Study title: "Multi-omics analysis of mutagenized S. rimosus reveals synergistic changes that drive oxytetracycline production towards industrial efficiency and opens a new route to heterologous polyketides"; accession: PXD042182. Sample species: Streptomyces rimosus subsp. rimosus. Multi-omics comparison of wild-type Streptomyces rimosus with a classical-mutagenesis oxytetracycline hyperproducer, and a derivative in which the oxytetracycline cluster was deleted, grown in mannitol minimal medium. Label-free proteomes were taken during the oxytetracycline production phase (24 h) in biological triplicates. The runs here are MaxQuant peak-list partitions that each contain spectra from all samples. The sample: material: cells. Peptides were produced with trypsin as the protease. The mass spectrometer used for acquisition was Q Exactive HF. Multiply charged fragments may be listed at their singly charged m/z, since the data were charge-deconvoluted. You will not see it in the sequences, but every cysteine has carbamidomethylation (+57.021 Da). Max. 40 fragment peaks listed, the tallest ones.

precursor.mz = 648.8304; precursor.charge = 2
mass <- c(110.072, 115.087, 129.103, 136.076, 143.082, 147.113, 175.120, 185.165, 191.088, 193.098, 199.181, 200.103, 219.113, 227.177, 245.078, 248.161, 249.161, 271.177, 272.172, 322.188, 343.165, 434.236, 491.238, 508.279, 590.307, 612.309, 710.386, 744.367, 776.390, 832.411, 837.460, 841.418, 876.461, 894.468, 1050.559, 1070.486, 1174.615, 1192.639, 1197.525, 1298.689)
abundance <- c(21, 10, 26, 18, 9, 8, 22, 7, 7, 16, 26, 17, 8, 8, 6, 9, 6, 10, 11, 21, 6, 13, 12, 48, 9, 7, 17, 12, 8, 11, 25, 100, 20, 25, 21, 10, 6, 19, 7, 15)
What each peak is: y1 (175.120) | y7 (744.367) | y8 (841.418) | y11 (1070.486) | b2 (227.177) | a2 (199.181) | int. LGGD (343.165)
Top candidate: LLGGDPPTEGQGR (good, 90%)
Molecular formula: C54H89N17O20; Calculated monoisotopic mass: 1295.6470 Da; Error: -0.6 ppm; Bonds covered: 4 of 12; Organism: Streptomyces rimosus; Precursor neutral mass: 1295.646 Da